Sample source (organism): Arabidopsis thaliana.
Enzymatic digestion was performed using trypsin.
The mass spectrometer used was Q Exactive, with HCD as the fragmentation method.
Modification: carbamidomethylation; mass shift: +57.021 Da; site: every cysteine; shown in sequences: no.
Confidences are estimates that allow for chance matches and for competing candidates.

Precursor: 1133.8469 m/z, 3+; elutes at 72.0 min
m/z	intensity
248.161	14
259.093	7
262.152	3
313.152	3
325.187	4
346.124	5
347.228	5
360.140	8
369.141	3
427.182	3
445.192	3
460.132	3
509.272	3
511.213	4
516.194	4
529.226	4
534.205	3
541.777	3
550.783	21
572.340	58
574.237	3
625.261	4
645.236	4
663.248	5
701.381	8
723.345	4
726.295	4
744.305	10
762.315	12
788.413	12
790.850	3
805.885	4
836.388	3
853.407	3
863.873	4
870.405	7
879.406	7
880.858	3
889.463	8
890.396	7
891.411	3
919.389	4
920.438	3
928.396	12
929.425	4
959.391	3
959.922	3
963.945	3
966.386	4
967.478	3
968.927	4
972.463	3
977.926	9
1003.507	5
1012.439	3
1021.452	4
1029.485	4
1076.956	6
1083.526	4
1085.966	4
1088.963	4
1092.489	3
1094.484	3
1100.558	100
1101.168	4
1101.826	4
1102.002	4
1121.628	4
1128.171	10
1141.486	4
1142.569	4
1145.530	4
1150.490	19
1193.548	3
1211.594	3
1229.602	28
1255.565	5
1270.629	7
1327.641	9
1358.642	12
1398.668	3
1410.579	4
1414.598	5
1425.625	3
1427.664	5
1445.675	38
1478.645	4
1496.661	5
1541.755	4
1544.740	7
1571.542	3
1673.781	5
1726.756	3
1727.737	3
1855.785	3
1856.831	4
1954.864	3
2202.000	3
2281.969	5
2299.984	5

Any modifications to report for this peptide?
Yes, it is modified: phosphorylation on S12.

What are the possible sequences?
ESSTEEVKPSAS[+79.9663]IATEEVSEEPNTSEPQVTK
Confidence: probable, 90%
Lower-ranked matches: ESSTEEVKPS[+79.9663]ASIATEEVSEEPNTSEPQVTK - outside chance, 5%

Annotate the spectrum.
- 1100.558: y10
- 572.340: y5
- 1445.675: y13
- 1229.602: y11
- 550.783: y10++
- 1150.490: b21++
- 248.161: y2
- 762.315: b7
- 1358.642: y12
- 928.396: b17++
- 788.413: y7
- 744.305: b7-H2O
- 1128.171: parent-NH3+++
- 977.926: b18++
- 1327.641: b13-H3PO4
- 889.463: y8
- 360.140: internal-TEE
- 701.381: y6
- 879.406: b17-H3PO4++
- 1270.629: y24-H3PO4++
- 1544.740: y14
- 259.093: internal-EE
- 1076.956: b20-H2O++
- 2299.984: b21
- 1414.598: b26++
- 663.248: b6
- 1003.507: y9
- 1496.661: b14
- 1673.781: y15
- 1255.565: y23++
- 1427.664: y13-H2O
- 347.228: y3
- 2281.969: b21-H2O
- 346.124: internal-SEE
- 1083.526: y10-NH3
- 723.345: y13++
- 1141.486: b21-H2O++
- 645.236: b6-H2O
- 325.187: internal-PQV
- 1021.452: b19++
- 516.194: b5-H2O
- 919.389: b17-H2O++
- 1478.645: b14-H2O
- 1145.530: b11
- 863.873: b16++
- 529.226: internal-PNTSE
- 1085.966: b20++
- 968.927: b18-H2O++
- 2202.000: b21-H3PO4
- 1012.439: b19-H2O++
- 1211.594: y11-H2O
- 313.152: internal-PNT
- 541.777: y10-H2O++
- 1398.668: b14-H3PO4
- 1954.864: b18
- 1726.756: b16
- 534.205: b5
- 972.463: b19-H3PO4++
- 1425.625: b13
- 1855.785: b17
- 445.192: internal-EEVS

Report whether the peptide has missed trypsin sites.
None present.